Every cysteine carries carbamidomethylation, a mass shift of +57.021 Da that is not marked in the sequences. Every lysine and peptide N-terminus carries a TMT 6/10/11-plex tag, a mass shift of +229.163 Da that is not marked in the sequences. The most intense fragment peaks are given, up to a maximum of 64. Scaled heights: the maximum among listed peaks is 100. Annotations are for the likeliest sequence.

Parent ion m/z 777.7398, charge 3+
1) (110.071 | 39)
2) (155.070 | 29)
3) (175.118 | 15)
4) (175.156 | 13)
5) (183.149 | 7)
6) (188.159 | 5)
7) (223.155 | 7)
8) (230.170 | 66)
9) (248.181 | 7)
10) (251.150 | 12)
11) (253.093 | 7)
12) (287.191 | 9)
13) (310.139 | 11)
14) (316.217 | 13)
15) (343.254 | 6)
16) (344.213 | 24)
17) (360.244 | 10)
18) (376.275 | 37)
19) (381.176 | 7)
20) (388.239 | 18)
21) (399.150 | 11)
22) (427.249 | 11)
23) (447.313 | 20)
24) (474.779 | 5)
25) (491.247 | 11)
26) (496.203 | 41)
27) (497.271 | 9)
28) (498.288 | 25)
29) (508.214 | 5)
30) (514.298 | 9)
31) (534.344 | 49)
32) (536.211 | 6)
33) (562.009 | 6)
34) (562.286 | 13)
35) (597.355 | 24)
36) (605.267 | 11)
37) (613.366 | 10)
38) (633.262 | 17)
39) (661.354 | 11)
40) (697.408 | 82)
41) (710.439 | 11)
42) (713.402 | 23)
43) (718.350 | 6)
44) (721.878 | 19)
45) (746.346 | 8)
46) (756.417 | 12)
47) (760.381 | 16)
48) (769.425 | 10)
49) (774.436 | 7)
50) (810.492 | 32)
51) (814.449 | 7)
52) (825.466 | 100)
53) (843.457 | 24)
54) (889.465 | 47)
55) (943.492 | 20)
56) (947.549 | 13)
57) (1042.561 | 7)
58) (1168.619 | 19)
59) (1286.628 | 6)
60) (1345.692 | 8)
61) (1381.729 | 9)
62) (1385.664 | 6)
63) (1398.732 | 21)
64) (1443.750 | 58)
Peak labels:
110.071 H immonium
230.170 cleaved tag
310.139 internal-DPP
316.217 a1
344.213 b1
376.275 y1
381.176 internal-PPDA
399.150 internal-PDAD
427.249 b2-CH4SO
447.313 y2
491.247 b2
496.203 internal-PPDAD
498.288 b3-CH4SO
534.344 y3
536.211 internal-PDADH
562.286 b3
597.355 b4-CH4SO
633.262 internal-PPDADH
661.354 b4
697.408 y4
710.439 b5-CH4SO
721.878 y11(2+)
774.436 b5
810.492 y5
825.466 b6-CH4SO
889.465 b6
947.549 y6
1345.692 y10
Sequence: NM(+15.99)AVLDPPDADHLYSAK
How sure: 99%
Calculated mass: 2330.1982 Da
Mass error: -0.3 ppm
Protein's organism: Mus musculus
Measured neutral mass: 2330.198 Da
Residues the ladder does not order: P8-D11

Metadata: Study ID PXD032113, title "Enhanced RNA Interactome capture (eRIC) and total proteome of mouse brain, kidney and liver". The biological material was derived from Mus musculus. The sample was digested using trypsin. Note that the instrument was Orbitrap Fusion Lumos.